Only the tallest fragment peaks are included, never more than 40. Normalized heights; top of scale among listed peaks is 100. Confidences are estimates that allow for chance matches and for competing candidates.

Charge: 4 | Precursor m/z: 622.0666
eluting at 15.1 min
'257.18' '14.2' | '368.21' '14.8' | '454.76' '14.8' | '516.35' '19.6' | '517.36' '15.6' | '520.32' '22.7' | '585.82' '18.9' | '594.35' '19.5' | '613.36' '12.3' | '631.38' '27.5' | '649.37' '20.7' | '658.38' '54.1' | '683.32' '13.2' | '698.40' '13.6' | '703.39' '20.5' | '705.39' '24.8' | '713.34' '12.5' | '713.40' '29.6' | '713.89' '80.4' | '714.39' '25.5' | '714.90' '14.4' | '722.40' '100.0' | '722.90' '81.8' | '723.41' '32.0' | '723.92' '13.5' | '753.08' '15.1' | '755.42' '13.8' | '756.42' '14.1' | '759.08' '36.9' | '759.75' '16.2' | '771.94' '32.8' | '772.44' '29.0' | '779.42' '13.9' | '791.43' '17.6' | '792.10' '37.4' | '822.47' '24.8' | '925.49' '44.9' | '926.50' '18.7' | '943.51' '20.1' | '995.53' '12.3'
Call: LVFHGGSGSTVQEFHTGIDNGVVK [confident, 99%]
Modified residues: none
Calculated mass: 2484.2397 Da
Intensity explained: 39%
Protein: Fructose-bisphosphate aldolase (FBA1, P14540)
Neutral mass: 2484.237 Da
Order taken from the database: L1-S7, E13-F14, H15-I18, N20-K24
Annotated peaks: 516.35 y5, 520.32 y10(2+), 585.82 b12(2+), 631.38 y6, 658.38 y12(2+), 698.40 b7, 722.40 y13(2+), 755.42 b8, 771.94 y14(2+), 822.47 y15(2+), 925.49 b10-H2O, 926.50 b10-H2O 13C, 943.51 b10

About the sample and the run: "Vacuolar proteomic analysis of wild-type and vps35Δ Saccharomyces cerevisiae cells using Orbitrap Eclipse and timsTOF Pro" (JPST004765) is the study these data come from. Sample organism: Saccharomyces cerevisiae. Sample details: strain: BY4741; material: isolated vacuoles; genotype: wild type; time: stationary phase. The proteins had been digested by trypsin. Fragment masses are of low resolution, good to about 0.5 m/z.